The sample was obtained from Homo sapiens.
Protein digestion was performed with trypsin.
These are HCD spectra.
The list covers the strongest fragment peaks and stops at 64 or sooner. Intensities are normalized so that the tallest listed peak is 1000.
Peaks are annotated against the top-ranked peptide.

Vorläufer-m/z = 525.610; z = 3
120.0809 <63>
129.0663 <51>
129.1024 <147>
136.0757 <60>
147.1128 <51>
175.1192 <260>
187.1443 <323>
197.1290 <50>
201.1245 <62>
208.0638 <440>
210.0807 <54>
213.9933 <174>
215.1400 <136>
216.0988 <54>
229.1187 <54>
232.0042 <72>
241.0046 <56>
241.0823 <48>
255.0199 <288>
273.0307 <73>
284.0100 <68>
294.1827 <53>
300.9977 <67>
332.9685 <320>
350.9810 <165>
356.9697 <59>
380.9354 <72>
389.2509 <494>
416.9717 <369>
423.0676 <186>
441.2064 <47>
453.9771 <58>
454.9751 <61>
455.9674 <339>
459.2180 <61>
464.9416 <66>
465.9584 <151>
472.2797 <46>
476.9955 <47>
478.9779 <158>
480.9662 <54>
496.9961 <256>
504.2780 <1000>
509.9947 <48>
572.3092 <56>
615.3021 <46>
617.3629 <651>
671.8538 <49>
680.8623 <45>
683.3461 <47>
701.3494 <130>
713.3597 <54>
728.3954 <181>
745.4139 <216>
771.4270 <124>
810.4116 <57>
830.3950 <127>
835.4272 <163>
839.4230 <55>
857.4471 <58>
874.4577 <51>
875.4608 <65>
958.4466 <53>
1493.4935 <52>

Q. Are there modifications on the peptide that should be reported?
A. Yes, specifically deamidation on Q6.

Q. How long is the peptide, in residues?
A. Residues: 13.

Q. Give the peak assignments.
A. y1 (175.1192), b2 (216.0988), y3 (389.2509), b4-H2O (441.2064), b4 (459.2180), y4 (504.2780), b5 (572.3092), y5 (617.3629), y11-NH3^2 (671.8538), b6-H2O (683.3461), b6 (701.3494), y6-NH3 (728.3954), y6 (745.4139), b7 (830.3950), y7-NH3 (857.4471), y7 (874.4577), b8 (958.4466)

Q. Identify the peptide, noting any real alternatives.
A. TNKDLQ(deam)EQLDTLR [0.90]